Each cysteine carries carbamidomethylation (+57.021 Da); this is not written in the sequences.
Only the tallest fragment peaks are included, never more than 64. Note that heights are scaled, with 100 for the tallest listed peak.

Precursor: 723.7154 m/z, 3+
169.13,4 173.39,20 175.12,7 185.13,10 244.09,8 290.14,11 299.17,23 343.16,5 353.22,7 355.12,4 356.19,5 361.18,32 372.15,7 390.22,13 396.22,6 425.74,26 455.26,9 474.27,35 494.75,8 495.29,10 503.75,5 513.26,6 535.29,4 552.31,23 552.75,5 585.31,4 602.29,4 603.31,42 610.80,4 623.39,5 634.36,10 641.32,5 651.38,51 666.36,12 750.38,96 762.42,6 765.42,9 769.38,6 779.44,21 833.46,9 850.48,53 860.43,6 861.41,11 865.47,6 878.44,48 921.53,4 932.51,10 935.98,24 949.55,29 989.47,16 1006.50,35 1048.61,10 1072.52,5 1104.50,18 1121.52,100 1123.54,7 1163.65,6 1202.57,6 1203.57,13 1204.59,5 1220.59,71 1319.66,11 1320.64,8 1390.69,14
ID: LANPVGVQAVVDQQFEIADR (0.99)
Modified residues: none
Elemental formula: C95H153N27O31
Precursor error: +0.8 ppm
Cleavages seen: 18 of 19
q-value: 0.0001
Source protein: fructose-bisphosphate aldolase (fda1, A0A0D8FXD3)
Residues: 146-165
Order taken from the database: L1-A2
Annotation: 175.12 y1 | 185.13 b2 | 244.09 internal DQ | 290.14 y2 | 299.17 b3 | 343.16 internal VDQ | 353.22 internal PVGV | 361.18 y3 | 372.15 internal DQQ | 396.22 b4 | 474.27 y4 | 494.75 y8-H2O^2+ | 495.29 b5 | 503.75 y8^2+ | 535.29 b6-NH3 | 552.31 b6 | 552.75 y9-NH3^2+ | 602.29 y10-NH3^2+ | 603.31 y5 | 610.80 y10^2+ | 623.39 a7 | 634.36 b7-NH3 | 651.38 b7 | 750.38 y6 | 779.44 b8 | 850.48 b9 | 860.43 y7-H2O | 861.41 y7-NH3 | 878.44 y7 | 932.51 b10-NH3 | 935.98 y17^2+ | 949.55 b10 | 989.47 y8-NH3 | 1006.50 y8 | 1048.61 b11 | 1104.50 y9-NH3 | 1121.52 y9 | 1203.57 y10-NH3 | 1220.59 y10 | 1319.66 y11 | 1390.69 y12

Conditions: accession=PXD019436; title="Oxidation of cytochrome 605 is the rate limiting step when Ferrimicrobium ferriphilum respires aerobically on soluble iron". Derived from Ferrimicrobium acidiphilum DSM 19497. The digesting enzyme was trypsin. Instrument and fragmentation method: Orbitrap Fusion, HCD.